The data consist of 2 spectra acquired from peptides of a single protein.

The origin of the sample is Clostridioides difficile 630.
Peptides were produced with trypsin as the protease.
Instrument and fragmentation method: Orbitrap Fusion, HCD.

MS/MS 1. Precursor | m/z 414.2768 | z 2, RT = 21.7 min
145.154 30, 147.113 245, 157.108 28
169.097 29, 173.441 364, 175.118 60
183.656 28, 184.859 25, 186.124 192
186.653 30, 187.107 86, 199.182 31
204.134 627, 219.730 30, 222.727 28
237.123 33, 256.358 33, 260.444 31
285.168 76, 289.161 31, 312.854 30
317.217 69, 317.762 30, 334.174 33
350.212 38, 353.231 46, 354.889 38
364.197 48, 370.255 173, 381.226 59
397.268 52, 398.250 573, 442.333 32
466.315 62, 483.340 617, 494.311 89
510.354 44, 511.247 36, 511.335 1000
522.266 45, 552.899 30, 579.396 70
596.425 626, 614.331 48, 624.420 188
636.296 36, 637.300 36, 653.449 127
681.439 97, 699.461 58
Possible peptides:
1. RAGILIGK | confident, 99%
Assigned peaks:
145.154 30 = n/a, 147.113 245 = y1, 157.108 28 = n/a
169.097 29 = n/a, 173.441 364 = n/a, 175.118 60 = n/a
183.656 28 = n/a, 184.859 25 = n/a, 186.124 192 = y2-H2O
186.653 30 = n/a, 187.107 86 = y2-NH3, 199.182 31 = n/a
204.134 627 = y2, 219.730 30 = n/a, 222.727 28 = n/a
237.123 33 = n/a, 256.358 33 = n/a, 260.444 31 = n/a
285.168 76 = b3, 289.161 31 = n/a, 312.854 30 = n/a
317.217 69 = y3, 317.762 30 = n/a, 334.174 33 = n/a
350.212 38 = n/a, 353.231 46 = n/a, 354.889 38 = n/a
364.197 48 = n/a, 370.255 173 = a4, 381.226 59 = b4-NH3
397.268 52 = n/a, 398.250 573 = b4, 442.333 32 = n/a
466.315 62 = n/a, 483.340 617 = a5, 494.311 89 = b5-NH3
510.354 44 = n/a, 511.247 36 = n/a, 511.335 1000 = b5
522.266 45 = n/a, 552.899 30 = n/a, 579.396 70 = n/a
596.425 626 = a6, 614.331 48 = n/a, 624.420 188 = b6
636.296 36 = n/a, 637.300 36 = n/a, 653.449 127 = a7
681.439 97 = b7, 699.461 58 = n/a

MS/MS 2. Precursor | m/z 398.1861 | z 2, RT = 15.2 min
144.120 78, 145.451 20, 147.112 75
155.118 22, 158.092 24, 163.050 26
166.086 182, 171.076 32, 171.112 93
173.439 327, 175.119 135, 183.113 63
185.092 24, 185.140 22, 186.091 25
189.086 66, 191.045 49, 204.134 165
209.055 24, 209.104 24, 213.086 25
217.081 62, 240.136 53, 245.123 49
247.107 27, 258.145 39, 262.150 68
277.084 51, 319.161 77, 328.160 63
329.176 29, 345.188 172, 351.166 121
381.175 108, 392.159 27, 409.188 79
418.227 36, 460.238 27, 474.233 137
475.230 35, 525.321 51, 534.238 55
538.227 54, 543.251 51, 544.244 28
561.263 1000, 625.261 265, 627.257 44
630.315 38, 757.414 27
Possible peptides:
1. GISEM[Oxidation]SR | confident, 99%
Assigned peaks:
144.120 78 = n/a, 145.451 20 = n/a, 147.112 75 = n/a
155.118 22 = n/a, 158.092 24 = y1-NH3, 163.050 26 = n/a
166.086 182 = n/a, 171.076 32 = n/a, 171.112 93 = b2
173.439 327 = n/a, 175.119 135 = y1, 183.113 63 = n/a
185.092 24 = n/a, 185.140 22 = n/a, 186.091 25 = n/a
189.086 66 = n/a, 191.045 49 = n/a, 204.134 165 = n/a
209.055 24 = n/a, 209.104 24 = n/a, 213.086 25 = n/a
217.081 62 = n/a, 240.136 53 = b3-H2O, 245.123 49 = y2-NH3
247.107 27 = n/a, 258.145 39 = b3, 262.150 68 = y2
277.084 51 = n/a, 319.161 77 = n/a, 328.160 63 = n/a
329.176 29 = n/a, 345.188 172 = y3-CH4SO, 351.166 121 = n/a
381.175 108 = n/a, 392.159 27 = y3-NH3, 409.188 79 = y3
418.227 36 = n/a, 460.238 27 = n/a, 474.233 137 = y4-CH4SO
475.230 35 = n/a, 525.321 51 = n/a, 534.238 55 = n/a
538.227 54 = y4, 543.251 51 = n/a, 544.244 28 = n/a
561.263 1000 = y5-CH4SO, 625.261 265 = y5, 627.257 44 = n/a
630.315 38 = n/a, 757.414 27 = n/a

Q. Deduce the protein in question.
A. Glycerol-3-phosphate dehydrogenase [NAD(P)+] (gpsA, Q182W5).

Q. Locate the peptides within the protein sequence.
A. GISEMSR (220-226), RAGILIGK (260-267).

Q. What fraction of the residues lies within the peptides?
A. Coverage by residue: 15 of 343 (4%).